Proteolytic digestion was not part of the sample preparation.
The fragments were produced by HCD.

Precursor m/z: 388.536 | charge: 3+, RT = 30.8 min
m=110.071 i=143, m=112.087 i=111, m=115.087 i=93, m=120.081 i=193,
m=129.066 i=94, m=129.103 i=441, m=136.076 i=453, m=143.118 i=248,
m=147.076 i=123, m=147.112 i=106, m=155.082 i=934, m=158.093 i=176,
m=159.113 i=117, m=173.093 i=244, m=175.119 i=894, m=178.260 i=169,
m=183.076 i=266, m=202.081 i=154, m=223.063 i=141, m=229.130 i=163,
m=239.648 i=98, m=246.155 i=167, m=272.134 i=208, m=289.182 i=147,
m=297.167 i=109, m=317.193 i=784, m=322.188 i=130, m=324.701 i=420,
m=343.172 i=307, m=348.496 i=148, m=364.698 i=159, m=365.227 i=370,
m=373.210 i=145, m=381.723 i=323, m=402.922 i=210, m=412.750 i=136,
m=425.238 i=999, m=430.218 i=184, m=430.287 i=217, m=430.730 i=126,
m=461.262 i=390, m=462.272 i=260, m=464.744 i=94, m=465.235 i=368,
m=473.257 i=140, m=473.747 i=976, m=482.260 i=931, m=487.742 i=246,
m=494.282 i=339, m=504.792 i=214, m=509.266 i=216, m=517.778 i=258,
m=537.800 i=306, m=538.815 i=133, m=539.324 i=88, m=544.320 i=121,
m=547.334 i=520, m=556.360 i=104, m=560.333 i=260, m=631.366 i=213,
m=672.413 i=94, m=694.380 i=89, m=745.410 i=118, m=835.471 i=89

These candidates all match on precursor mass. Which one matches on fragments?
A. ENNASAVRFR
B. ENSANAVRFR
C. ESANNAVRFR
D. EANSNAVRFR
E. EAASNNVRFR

Chosen: D (EANSNAVRFR). The b and y ion matches total 6 for A, 7 for B, 7 for C, 9 for D and 6 for E.

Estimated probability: 99%
Identified fragments: 425.238 is y7^2, 473.747 is y8-NH3^2, 482.260 is y8^2, 175.119 is y1, 324.701 is y5^2, 461.262 is y3-NH3, 381.723 is y6^2, 183.076 is b2-H2O, 560.333 is y4-NH3, 517.778 is y9^2, 173.093 is a2, 509.266 is y9-NH3^2, 631.366 is y5-NH3, 120.081 is imm(F), 158.093 is y1-NH3, 202.081 is NS internal, 289.182 is y4^2, 373.210 is y6-NH3^2, 473.257 is y8-H2O^2, 322.188 is y2, 745.410 is y6-NH3, 112.087 is imm(R-NH3), 239.648 is y3^2